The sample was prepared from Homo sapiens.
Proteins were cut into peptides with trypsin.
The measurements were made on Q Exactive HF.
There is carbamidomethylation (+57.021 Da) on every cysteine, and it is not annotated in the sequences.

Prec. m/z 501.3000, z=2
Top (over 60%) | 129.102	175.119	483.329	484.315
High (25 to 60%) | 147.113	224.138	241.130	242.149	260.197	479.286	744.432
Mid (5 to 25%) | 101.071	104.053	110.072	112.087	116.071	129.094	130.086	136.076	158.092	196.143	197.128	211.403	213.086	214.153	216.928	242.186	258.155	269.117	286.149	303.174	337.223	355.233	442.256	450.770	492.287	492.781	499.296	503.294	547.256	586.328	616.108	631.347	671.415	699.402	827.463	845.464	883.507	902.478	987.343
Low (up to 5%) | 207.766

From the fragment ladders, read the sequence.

The precursor has m/z 501.3000 and charge 2+, which gives a neutral mass of 1000.585 Da.

We read the y series from the C-terminus, starting from water plus a proton (19.018):
y1 175.119: +156.101 = R
y2 303.174: +128.055 = Q
y4 503.294: +200.120 = maybe L/I + S, or T + V; order not shown
y5 631.347: +128.053 = Q
y6 744.432: +113.085 = L/I
Intact peptide (MH+) less the final y ion: 257.16 = maybe R + T; order not shown

The b series is read from the N-terminus and starts from a proton (1.007):
b2 258.155: +257.148 = maybe E + K, or R + T; order not shown
b4 499.296: +241.141 = maybe L/I + Q; order not shown
b5 586.328: +87.032 = S
b6 699.402: +113.074 = L/I
b7 827.463: +128.061 = Q
Last b ion to MH+ minus water: 156.12 = R

Sequence with mass gaps: [257.148 Da]LQSLQR. L = Leu or Ile.

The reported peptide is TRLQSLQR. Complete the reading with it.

257.148 = TR (calculated 257.149)
Whole peptide: calculated 1000.578 Da, measured 1000.585.

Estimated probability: 90%
Assignments:
  101.07 imm Q
  112.09 imm R-NH3
  158.09 y(1)-NH3
  175.12 y(1)
  241.13 b(2)-NH3
  258.16 b(2)
  286.15 y(2)-NH3
  303.17 y(2)
  442.26 y(7)-NH3^2
  450.77 y(7)^2
  492.29 prec-H2O^2
  492.78 prec-NH3^2
  499.30 b(4)
  503.29 y(4)
  586.33 b(5)
  631.35 y(5)
  671.42 a(6)
  699.40 b(6)
  744.43 y(6)
  827.46 b(7)
  883.51 y(7)-NH3